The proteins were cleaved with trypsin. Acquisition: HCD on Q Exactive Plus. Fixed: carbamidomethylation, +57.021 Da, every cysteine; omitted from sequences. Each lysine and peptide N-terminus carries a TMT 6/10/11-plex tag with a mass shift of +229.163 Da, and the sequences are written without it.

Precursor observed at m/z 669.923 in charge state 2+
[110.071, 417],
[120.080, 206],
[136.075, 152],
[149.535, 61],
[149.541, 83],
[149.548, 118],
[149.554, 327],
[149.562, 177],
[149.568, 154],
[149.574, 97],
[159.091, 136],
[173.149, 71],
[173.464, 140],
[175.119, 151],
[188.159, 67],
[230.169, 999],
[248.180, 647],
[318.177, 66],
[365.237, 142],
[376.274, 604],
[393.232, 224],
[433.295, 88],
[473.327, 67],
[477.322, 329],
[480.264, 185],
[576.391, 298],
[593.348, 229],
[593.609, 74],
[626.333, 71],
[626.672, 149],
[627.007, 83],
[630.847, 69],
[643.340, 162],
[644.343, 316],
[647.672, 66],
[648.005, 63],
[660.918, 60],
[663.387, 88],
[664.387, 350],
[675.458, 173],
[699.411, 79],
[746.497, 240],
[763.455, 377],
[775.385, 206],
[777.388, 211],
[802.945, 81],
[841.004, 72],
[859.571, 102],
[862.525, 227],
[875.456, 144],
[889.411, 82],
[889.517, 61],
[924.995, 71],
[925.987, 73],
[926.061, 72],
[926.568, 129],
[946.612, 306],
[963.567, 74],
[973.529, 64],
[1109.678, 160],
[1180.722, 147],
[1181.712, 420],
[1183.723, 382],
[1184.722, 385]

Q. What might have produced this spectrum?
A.
#1 YSLAVVTK (99%)

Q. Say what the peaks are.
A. 136.075 -> imm Y | 230.169 -> whole tag | 365.237 -> a1 | 376.274 -> y1 | 393.232 -> b1 | 477.322 -> y2 | 480.264 -> b2 | 576.391 -> y3 | 593.348 -> b3 | 660.918 -> p-H2O++ | 664.387 -> b4 | 675.458 -> y4 | 746.497 -> y5 | 763.455 -> b5 | 859.571 -> y6 | 862.525 -> b6 | 946.612 -> y7 | 963.567 -> b7

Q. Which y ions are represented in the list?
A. y1, y2, y3, y4, y5, y6 and y7.

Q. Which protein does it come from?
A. Proteasome subunit beta (CTHT_0003730, G0RZP8, Chaetomium thermophilum), residues 231 to 238.

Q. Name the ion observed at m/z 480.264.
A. At m/z 480.264 the ion is b2, which denotes the first 2 residues (YS), charge 1+.